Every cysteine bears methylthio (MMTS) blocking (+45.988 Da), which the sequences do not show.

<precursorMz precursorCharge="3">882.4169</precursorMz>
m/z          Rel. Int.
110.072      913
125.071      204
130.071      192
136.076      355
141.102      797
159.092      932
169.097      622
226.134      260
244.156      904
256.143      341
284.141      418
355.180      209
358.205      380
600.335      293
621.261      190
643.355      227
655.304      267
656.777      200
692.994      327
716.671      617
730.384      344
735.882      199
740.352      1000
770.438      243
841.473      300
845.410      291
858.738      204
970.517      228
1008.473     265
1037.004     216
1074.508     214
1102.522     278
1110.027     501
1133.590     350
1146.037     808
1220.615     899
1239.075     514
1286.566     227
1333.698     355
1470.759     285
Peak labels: 358.21 y3 | 600.34 y5 | 770.44 y7 | 841.47 y8 | 970.52 y9 | 1133.59 y10 | 1220.62 y11 | 1333.70 y12 | 1470.76 y13 | 735.88 y13(2+) | 1037.00 y18(2+) | 1102.52 y19(2+) | 1146.04 y20(2+) | 1239.08 y21(2+) | 858.74 y22(3+) | 169.10 b2 | 355.18 b3 | 656.78 b11(2+) | 141.10 a2 | 256.14 internal PW-CO | 284.14 internal PW | 110.07 imm H | 136.08 imm Y | 159.09 imm W
Proposed peptide: APWSMDENLMHISYEAGILENPK (99%)
Monoisotopic mass: 2644.2302 Da
Precursor error: -0.5 ppm
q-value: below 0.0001
From protein: Argininosuccinate synthase (ASS1, Q5ZJ23)
Protein's organism: Gallus gallus

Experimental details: The analysed material came from Gallus gallus. Spleen homogenized in SDS buffer, FASP digestion with trypsin/LysC after TCEP reduction and MMTS alkylation; nanoAcquity UPLC RP-18 160 min gradient, Q Exactive, data-dependent top-12 MS/MS, label-free quantification. Sample details: strain: specific-pathogen-free White Leghorn; material: spleen; time: 4 days post-infection. Digestion was done with trypsin. The peptides were measured on Q Exactive.